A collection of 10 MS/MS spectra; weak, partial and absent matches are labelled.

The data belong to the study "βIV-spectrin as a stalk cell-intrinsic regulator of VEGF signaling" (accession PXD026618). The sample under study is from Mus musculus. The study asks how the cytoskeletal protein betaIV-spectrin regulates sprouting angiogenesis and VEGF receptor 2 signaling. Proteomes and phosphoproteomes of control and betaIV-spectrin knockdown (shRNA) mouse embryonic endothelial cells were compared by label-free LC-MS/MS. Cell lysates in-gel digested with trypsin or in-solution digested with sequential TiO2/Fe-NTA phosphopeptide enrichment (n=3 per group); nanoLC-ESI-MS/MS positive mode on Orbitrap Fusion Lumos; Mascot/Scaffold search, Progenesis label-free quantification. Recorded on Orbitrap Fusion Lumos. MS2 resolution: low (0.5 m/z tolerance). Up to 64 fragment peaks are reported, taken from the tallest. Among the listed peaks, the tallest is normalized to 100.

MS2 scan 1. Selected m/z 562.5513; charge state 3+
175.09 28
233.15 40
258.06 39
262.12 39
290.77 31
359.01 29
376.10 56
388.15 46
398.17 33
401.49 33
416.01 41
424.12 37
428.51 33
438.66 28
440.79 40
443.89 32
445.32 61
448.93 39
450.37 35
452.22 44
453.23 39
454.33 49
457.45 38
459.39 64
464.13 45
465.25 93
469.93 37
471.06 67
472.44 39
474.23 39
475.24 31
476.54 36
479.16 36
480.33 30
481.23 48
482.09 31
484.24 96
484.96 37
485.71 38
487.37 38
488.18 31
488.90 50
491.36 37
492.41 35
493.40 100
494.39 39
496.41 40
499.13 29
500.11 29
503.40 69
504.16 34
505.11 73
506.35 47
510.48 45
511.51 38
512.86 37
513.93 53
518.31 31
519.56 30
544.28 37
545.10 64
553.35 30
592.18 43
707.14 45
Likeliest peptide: EERPS[Phospho]QGDDSENSR (confidence 95%)
Calculated mass: 1684.6326 Da | Precursor mass error: -0.3 ppm | Protein: Afadin (Afdn, Q9QZQ1) | Protein positions: 184-197 | Organism: Mus musculus
Fragment assignments:
y1: 175.09
y2: 262.12
y3: 376.10
y4: 505.11
y5: 592.18
y6: 707.14
y3-NH3: 359.01
b9-H3PO4^2: 499.13

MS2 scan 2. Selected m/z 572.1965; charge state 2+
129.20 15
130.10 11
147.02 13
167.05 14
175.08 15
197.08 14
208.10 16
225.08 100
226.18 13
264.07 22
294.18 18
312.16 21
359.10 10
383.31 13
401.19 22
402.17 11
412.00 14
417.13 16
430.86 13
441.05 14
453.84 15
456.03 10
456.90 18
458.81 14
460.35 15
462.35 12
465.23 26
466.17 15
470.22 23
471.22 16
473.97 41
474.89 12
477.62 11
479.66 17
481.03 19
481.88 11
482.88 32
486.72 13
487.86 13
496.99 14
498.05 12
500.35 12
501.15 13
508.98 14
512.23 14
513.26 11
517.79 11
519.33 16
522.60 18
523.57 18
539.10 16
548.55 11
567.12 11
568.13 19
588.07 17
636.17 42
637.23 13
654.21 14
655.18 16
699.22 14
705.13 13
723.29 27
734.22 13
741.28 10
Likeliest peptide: SHSPS[Phospho]S[Phospho]PER (confidence 65%); alternatively SHS[Phospho]PSS[Phospho]PER (confidence 30%); alternatively SHS[Phospho]PS[Phospho]SPER (confidence 5%)
Protein: Serine/arginine repetitive matrix protein 2 (Srrm2, Q8BTI8) | Protein positions: 1453-1461 | Organism: Mus musculus
Fragment assignments, taking the likeliest candidate:
y1: 175.08
y3: 401.19
y4: 568.13
b2: 225.08
b3: 312.16
y4-H3PO4: 470.22
y6-H3PO4: 734.22
b3-H2O: 294.18
a2: 197.08

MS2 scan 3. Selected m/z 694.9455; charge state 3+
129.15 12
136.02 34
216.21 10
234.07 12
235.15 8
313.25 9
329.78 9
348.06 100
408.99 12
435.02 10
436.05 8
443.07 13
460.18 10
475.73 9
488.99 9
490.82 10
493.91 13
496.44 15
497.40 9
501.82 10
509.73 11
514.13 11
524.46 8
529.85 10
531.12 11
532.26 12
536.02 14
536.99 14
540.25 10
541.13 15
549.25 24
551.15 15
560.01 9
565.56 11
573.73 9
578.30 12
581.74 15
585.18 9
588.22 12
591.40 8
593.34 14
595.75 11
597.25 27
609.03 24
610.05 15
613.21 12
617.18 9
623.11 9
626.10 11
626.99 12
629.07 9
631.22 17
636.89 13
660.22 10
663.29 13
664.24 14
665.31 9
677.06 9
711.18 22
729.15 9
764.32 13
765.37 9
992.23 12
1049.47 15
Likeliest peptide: KMS[Phospho]GGSTMSSGGGNTNNSNSK (confidence 75%); alternatively KMSGGS[Phospho]TMSSGGGNTNNSNSK (confidence 10%); alternatively KMSGGST[Phospho]MSSGGGNTNNSNSK (confidence 5%)
Protein: LIM domain-binding protein 1 (Ldb1, P70662) | Protein positions: 300-320 | Organism: Mus musculus
Fragment assignments, taking the likeliest candidate:
y2: 234.07
y3: 348.06
y5: 549.25
y6: 663.29
y7: 764.32
y11: 1049.47
b5: 541.13
b7: 729.15
b14^2: 660.22
b7-H3PO4: 631.22
b7-H2O or b15^2: 711.18

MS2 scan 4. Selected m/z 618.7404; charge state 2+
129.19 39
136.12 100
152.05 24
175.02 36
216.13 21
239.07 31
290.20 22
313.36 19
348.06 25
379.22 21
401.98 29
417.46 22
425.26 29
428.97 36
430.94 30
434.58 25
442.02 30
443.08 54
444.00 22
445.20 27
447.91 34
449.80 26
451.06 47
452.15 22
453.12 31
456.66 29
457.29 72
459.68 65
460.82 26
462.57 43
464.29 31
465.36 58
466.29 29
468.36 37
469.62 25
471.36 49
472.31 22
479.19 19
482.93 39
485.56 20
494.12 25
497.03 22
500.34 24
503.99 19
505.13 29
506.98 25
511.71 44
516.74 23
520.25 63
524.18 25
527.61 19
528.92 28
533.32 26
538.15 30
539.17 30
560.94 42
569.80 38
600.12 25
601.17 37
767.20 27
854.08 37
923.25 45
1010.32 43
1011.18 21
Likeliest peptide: KSS[Phospho]SSSSSEDR (confidence 55%); alternatively KSSS[Phospho]SSSSEDR (confidence 30%)
Protein: Serine/threonine-protein kinase B-raf (Braf, P28028) | Protein positions: 410-420 | Organism: Mus musculus
Fragment assignments, taking the likeliest candidate:
y1: 175.02
y2: 290.20
y7: 767.20
y8: 854.08
b2: 216.13
y9-H3PO4: 923.25
y10-H3PO4: 1010.32
b4-NH3: 453.12
b9-H3PO4^2: 425.26
b10-H3PO4^2: 482.93
a4: 442.02
prec-H3PO4^2: 569.80
y10-H3PO4 M+1: 1011.18

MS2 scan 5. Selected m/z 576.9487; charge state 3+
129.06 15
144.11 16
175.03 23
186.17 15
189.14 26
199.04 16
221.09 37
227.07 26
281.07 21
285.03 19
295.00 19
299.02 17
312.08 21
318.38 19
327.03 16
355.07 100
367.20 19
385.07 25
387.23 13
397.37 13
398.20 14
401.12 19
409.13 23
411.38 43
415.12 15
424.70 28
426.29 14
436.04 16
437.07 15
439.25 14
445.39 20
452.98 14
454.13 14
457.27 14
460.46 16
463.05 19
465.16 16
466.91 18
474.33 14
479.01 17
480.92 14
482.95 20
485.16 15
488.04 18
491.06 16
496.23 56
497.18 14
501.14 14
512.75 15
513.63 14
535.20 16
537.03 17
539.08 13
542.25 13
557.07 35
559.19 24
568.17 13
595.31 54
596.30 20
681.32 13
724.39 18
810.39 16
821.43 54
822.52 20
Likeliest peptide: DTGKT[Phospho]PVEPEVAIHR (confidence 75%); alternatively DT[Phospho]GKTPVEPEVAIHR (confidence 25%)
Protein: Small ribosomal subunit protein uS10 (Rps20, P60867) | Protein positions: 5-19 | Organism: Mus musculus
Fragment assignments, taking the likeliest candidate:
y1: 175.03
y2: 312.08
y4: 496.23
y5: 595.31
y6: 724.39
y7: 821.43
y7^2: 411.38
b2-H2O: 199.04
b4-NH3: 385.07
b5-H3PO4: 485.16
b7-H3PO4: 681.32
b8-H3PO4: 810.39
b10^2 or b11-H3PO4^2: 568.17
y4 M+1: 497.18
y5 M+1: 596.30
y7 M+1: 822.52

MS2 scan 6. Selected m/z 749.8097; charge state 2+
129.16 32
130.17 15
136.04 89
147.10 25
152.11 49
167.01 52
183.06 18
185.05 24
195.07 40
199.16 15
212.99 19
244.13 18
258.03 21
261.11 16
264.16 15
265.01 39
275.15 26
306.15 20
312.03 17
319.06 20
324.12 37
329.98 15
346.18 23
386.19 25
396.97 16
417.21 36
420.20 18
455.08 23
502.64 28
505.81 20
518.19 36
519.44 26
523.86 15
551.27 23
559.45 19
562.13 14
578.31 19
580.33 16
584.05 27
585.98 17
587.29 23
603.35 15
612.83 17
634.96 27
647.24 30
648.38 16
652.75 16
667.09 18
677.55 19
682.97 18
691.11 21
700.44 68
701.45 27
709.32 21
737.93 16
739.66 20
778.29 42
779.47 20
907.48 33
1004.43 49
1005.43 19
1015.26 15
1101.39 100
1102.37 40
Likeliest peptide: ETPS[Phospho]PEMETAAQK (confidence 75%); alternatively ET[Phospho]PSPEMETAAQK (confidence 20%)
Protein: Unconventional myosin-IXb (Myo9b, Q9QY06) | Protein positions: 1110-1122 | Organism: Mus musculus
Fragment assignments, taking the likeliest candidate:
y1: 147.10
y2: 275.15
y3: 346.18
y4: 417.21
y5: 518.19
y6: 647.24
y6^2: 324.12
y7: 778.29
y8: 907.48
y9: 1004.43
y11^2: 634.96
y1-H2O: 129.16
b2-H2O: 212.99
prec-H3PO4^2: 700.44
y6 M+1: 648.38
y7 M+1: 779.47
y9 M+1: 1005.43

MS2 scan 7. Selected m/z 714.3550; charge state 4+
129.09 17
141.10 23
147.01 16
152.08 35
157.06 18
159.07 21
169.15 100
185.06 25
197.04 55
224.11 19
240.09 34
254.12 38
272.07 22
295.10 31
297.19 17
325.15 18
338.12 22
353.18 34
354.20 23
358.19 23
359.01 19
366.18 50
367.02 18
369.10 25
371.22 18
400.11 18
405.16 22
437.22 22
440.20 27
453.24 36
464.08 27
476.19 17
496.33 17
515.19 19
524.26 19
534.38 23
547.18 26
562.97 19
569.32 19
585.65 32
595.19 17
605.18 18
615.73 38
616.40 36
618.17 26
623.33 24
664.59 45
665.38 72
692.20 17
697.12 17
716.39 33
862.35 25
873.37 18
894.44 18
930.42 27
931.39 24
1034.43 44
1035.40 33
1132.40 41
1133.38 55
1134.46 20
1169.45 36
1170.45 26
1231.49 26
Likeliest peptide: unidentified

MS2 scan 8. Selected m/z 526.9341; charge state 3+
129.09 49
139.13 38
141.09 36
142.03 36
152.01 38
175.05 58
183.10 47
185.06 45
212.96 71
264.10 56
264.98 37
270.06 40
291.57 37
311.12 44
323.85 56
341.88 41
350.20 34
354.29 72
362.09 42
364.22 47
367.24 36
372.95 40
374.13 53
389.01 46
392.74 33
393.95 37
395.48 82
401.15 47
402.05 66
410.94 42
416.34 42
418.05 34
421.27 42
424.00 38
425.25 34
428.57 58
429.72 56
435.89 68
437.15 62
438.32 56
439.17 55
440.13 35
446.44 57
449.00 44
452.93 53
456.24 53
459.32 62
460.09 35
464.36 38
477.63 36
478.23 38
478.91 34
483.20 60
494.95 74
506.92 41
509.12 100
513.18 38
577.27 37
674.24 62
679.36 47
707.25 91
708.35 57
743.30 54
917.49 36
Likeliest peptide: unassigned

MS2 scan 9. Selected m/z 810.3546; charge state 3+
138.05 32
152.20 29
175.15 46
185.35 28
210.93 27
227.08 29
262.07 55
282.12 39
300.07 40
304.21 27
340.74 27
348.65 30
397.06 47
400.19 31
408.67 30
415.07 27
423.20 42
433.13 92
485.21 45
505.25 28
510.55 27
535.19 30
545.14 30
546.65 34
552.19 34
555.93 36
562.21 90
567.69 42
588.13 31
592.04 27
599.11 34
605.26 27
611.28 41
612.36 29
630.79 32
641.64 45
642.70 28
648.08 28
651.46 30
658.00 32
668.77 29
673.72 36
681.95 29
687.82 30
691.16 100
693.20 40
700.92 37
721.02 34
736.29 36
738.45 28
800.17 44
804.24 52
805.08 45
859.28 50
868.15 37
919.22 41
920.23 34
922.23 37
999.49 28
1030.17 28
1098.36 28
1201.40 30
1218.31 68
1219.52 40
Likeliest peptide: unassigned

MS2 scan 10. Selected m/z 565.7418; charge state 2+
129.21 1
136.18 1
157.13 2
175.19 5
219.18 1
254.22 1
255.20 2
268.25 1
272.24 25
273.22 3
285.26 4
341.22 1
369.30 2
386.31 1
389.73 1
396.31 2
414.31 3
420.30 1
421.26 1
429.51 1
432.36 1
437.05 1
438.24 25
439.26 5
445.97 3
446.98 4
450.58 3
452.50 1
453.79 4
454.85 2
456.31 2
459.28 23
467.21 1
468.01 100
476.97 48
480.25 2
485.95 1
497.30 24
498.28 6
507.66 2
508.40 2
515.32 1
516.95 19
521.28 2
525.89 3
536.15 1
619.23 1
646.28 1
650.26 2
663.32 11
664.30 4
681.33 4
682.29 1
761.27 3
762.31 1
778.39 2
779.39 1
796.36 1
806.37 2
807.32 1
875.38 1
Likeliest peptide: RKET[Phospho]PS[Phospho]PR (confidence 99%)
Calculated mass: 1129.4682 Da | Precursor mass error: +0.7 ppm | Protein: Serine/arginine repetitive matrix protein 2 (Srrm2, Q8BTI8) | Protein positions: 2686-2693 | Organism: Mus musculus
Fragment assignments:
y1: 175.19
y2: 272.24
y3: 439.26
b2: 285.26
b3: 414.31
y3-H3PO4: 341.22
y4-H3PO4: 438.24
b3-H2O: 396.31
b4-H3PO4: 497.30
b6-H3PO4: 761.27
prec-H3PO4^2: 516.95
b4-H3PO4 M+1: 498.28
b6-H3PO4 M+1: 762.31